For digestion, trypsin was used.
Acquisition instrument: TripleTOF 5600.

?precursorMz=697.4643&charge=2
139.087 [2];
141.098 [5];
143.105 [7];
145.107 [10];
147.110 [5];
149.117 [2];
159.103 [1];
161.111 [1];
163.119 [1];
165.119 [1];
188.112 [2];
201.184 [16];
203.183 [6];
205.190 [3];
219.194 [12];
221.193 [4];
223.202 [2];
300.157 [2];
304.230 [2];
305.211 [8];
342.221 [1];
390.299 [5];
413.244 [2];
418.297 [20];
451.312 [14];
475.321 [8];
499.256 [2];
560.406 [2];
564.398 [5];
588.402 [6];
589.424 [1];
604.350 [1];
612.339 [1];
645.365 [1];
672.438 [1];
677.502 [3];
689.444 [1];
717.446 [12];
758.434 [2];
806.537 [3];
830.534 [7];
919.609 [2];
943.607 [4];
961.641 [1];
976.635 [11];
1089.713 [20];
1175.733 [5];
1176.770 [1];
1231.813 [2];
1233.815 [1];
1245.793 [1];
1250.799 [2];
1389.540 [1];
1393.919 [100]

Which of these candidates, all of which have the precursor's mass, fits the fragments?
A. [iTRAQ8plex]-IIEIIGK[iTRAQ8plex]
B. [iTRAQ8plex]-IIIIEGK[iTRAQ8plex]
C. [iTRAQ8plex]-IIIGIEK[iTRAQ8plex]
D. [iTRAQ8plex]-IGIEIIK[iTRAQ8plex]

D, sequence [iTRAQ8plex]-IGIEIIK[iTRAQ8plex]. Counting the matched b and y ions gives 4 for A, 4 for B, 4 for C and 11 for D.

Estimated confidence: almost certain, 99%
Peaks accounted for:
| m/z | ion |
|---|---|
| 1393.919 | prec |
| 418.297 | b1 |
| 451.312 | y1 |
| 717.446 | b4 |
| 976.635 | y6 |
| 475.321 | b2 |
| 305.211 | tag ion |
| 830.534 | b5 |
| 588.402 | b3 |
| 390.299 | a1 |
| 564.398 | y2 |
| 943.607 | b6 |
| 806.537 | y4 |
| 560.406 | a3 |
| 919.609 | y5 |
| 300.157 | int(GIE) |